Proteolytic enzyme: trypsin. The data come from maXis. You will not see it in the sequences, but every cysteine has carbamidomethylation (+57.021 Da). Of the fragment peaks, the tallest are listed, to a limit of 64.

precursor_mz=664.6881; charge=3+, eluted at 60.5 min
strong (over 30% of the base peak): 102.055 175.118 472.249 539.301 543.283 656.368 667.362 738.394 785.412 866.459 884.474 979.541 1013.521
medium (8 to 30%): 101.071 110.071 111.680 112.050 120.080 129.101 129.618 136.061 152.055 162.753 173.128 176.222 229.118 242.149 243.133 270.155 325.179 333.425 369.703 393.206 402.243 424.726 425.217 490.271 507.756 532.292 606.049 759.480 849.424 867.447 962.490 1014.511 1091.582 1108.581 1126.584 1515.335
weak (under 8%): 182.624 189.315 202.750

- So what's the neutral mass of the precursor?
  In daltons, 1991.042, from (m/z − 1.00728) × 3.

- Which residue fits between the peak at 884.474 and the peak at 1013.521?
  The gap equals 129.047 and corresponds to glutamate (E), which has a residue mass of 129.043.

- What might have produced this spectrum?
  - RTVN(+0.98)ALEVELQAQHNLR	probable

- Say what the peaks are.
  imm Q = 101.07, imm E = 102.06, imm H = 110.07, y(1)+ = 175.12, int(EV) = 229.12, int(LQ) = 242.15, int(LE) = 243.13, y(4)++ = 270.16, y(6)++ = 369.70, b(7)++ = 393.21, y(3)+ = 402.24, y(7)-NH3++ = 425.22, b(4)+ = 472.25, y(8)++ = 490.27, y(4)+ = 539.30, b(5)+ = 543.28, b(6)+ = 656.37, y(5)+ = 667.36, y(6)+ = 738.39, b(7)+ = 785.41, y(7)-NH3+ = 849.42, y(7)+ = 866.46, b(8)-NH3+ = 867.45, b(8)+ = 884.47, y(8)+ = 979.54, b(9)+ = 1013.52, y(9)+ = 1108.58

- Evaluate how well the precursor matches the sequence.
  Calc. m/z 664.6922, error -6.2 ppm.

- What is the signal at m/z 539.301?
  That peak, m/z 539.301, is y(4)+: the last 4 residues (HNLR), charge 1+.

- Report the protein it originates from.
  Keratin 31 (KRT31, A0AAF6DLG1), residues 309 to 325 (shared; other genes: 2).